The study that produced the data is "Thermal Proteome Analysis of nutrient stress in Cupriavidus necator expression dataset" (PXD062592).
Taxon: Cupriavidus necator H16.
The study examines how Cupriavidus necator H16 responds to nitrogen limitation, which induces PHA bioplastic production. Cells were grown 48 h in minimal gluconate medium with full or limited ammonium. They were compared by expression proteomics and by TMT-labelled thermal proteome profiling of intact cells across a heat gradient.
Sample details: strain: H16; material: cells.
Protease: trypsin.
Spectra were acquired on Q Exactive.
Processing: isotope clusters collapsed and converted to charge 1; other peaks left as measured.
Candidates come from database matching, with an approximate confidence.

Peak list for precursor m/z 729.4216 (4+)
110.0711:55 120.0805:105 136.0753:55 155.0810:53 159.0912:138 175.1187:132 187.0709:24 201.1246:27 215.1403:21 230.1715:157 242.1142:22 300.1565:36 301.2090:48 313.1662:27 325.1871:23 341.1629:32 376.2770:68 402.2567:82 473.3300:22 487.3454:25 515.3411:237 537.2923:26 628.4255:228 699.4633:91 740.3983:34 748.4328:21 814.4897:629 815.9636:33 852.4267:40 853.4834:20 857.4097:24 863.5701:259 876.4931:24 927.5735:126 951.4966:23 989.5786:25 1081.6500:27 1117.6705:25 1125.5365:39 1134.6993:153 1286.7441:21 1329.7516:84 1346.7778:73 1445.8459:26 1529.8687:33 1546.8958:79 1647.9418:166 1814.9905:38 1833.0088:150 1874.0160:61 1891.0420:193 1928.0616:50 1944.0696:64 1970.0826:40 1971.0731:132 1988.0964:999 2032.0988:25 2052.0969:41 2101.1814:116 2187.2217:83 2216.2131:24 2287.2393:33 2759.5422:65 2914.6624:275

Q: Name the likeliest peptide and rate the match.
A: (+229.16)-ATLLADLPGWTTVPDRDAIFK(+229.16)R [secure]

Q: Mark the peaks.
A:
F immonium: 120.08
int. PG: 155.08
W immonium: 159.09
y1: 175.12
int. AD: 187.07
int. TV: 201.12
int. TL: 215.14
intact tag: 230.17
int. LAD: 300.16
b1: 301.21
int. PGW: 341.16
b2: 402.26
a3: 487.35
b3: 515.34
b4: 628.43
b5: 699.46
b6: 814.49
y12-NH3(2+): 815.96
y5: 863.57
b7: 927.57
b9: 1081.65
y7-NH3: 1117.67
y7: 1134.70
y9-NH3: 1329.75
y9: 1346.78
y10: 1445.85
y11-NH3: 1529.87
y11: 1546.90
y12: 1647.94
y14-NH3: 1874.02
y14: 1891.04
y15-H2O: 1970.08
y15-NH3: 1971.07
y15: 1988.10
b17: 2052.10
y16: 2101.18
y17: 2216.21
y18: 2287.24
parent: 2914.66

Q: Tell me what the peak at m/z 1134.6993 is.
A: The peak at m/z 1134.6993 is y7: the last 7 residues (RDAIFKR), charge 1+.

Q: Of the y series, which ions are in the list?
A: y1, y5, y7, y9, y10, y11, y12, y14, y15, y16, y17 and y18.

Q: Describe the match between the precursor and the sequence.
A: Error in ppm: +3.1 (calculated m/z 729.4193).